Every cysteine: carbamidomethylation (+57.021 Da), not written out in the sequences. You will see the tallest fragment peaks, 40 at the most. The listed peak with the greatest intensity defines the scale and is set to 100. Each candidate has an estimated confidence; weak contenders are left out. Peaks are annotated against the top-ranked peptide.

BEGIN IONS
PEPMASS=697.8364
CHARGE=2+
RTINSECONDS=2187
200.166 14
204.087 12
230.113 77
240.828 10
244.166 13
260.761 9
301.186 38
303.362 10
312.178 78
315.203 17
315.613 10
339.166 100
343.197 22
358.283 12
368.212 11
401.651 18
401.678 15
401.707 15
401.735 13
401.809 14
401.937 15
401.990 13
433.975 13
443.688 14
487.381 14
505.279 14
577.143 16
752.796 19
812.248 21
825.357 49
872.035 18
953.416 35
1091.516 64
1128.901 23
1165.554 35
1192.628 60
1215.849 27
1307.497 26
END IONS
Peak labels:
y6: 825.36
y7: 953.42
y9: 1165.55
b2: 230.11
b3: 343.20
a3: 315.20
Proposed sequence: TQLVQPCETYR
Reliability: 90%
Could also be: -
Modified residues: only the fixed ones
Calculated monoisotopic mass: 1393.6660 Da
Precursor error: -5.6 ppm
Bond coverage: 4 of 10
Protein's organism: Schistosoma mansoni
Residues the ladder does not order: T1-Q2, P6-R11

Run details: Species sampled: Schistosoma mansoni. Experimental condition: material: esophageal fragment of adult worm; time: adult, 45 days after mouse infection. Digestion was done with trypsin. Tandem mass spectra were obtained on Q Exactive HF.